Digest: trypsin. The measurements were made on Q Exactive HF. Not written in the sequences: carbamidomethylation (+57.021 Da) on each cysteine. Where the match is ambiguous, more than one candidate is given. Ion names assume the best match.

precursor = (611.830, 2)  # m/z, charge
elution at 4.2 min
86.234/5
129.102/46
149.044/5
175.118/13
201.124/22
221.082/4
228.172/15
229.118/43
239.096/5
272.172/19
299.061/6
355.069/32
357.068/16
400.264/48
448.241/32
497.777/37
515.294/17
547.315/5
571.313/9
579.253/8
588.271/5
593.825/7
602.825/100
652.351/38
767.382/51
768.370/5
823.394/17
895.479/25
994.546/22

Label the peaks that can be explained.
175.118 y1; 201.124 a2; 228.172 int VK; 229.118 b2; 272.172 y2; 400.264 y3; 448.241 y7^2; 497.777 y8^2; 515.294 y4; 547.315 y9^2; 571.313 b5; 602.825 p-H2O^2; 652.351 y5; 767.382 y6; 823.394 b7; 895.479 y7; 994.546 y8

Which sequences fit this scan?
EVVKDHDKPR
Chance of being right: 99%